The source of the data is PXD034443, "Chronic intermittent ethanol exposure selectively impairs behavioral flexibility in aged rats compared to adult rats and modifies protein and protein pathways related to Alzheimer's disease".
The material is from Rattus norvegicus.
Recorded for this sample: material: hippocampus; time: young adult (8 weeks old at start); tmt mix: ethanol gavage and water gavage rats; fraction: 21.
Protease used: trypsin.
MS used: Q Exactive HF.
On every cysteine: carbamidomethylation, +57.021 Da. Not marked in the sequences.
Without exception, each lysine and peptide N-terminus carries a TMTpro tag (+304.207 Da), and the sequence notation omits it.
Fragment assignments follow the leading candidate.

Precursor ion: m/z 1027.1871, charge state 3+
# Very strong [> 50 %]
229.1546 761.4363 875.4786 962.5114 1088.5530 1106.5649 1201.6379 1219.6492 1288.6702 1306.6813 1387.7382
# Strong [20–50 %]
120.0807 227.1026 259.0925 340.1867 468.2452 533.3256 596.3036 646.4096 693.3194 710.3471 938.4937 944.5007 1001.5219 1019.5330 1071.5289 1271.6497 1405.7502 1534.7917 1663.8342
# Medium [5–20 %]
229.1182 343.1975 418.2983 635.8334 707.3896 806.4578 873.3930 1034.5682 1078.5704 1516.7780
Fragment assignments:
y(2) +PL 229.1546
y(3) +N 343.1975
y(8) 938.4937
b(1) +L 418.2983
b(2) +D 533.3256
b(3) +L 646.4096
b(4) +D 761.4363
b(5) +N 875.4786
b(6) +S 962.5114
b(7) +G 1019.5330
b(8) +S 1106.5649
b(9) +L 1219.6492
b(10) +S 1306.6813
b(11) +V 1405.7502
b(12) +E 1534.7917
b(13) +E 1663.8342
b(6)-H2O 944.5007
b(7)-H2O 1001.5219
b(8)-H2O 1088.5530
b(9)-H2O 1201.6379
b(10)-H2O 1288.6702
b(11)-H2O 1387.7382
b(12)-H2O 1516.7780
a(8) 1078.5704
PE internal 227.1026
DL internal 229.1182
EE internal 259.0925
LPE internal 340.1867
PELQ internal 468.2452
PELQQ internal 596.3036
PELQQN internal 710.3471
immonium F 120.0807
Matches:
1) LDLDNSGSLSVEEFMSLPELQQNPL (confidence 99%)
Modified residues: only the fixed ones | Error: +0.1 ppm | Bond coverage: 16 of 24 | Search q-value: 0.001 | Protein match: Calcineurin subunit B type 1 (Ppp3r1, P63100) | Location: 30-54 | Observed mass: 3078.539 Da | Order not fixed by the main ion series: F14-L17, P18-Q22, P24-L25